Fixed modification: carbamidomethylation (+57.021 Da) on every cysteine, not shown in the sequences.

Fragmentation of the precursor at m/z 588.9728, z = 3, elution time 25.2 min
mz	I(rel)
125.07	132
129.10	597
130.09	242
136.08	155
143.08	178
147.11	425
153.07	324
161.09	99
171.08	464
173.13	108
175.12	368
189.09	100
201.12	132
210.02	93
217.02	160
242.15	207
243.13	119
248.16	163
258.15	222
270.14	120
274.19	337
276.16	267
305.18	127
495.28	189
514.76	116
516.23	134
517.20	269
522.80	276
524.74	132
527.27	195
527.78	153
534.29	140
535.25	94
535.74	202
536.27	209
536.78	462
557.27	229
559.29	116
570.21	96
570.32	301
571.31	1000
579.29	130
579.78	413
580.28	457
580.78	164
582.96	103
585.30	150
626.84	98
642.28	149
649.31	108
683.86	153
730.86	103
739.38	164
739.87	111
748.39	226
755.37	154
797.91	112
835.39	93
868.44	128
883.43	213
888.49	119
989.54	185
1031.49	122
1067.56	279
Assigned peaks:
129.10,y(1)-H2O
130.09,y(1)-NH3
143.08,a(2)
147.11,y(1)
153.07,b(2)-H2O
171.08,b(2)
242.15,a(3)
248.16,y(2)
270.14,b(3)
534.29,y(9)(2+)
582.96,p-H2O(3+)
626.84,y(11)(2+)
683.86,y(12)(2+)
739.38,y(13)-H2O(2+)
739.87,y(13)-NH3(2+)
748.39,y(13)(2+)
797.91,y(14)(2+)
1067.56,y(9)
Ranking:
* [Acetyl]-AGVENGKPTHFTVHTK (confidence 0.35)
* another sequence or form (confidence 0.65)
Precursor neutral mass: 1763.897 Da

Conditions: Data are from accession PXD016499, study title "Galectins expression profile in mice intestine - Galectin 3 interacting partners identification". The sample was prepared from Mus musculus. Sample details: strain: C57BL/6; material: jejunum enterocytes. Proteins were cut into peptides with trypsin. Fragmentation: HCD.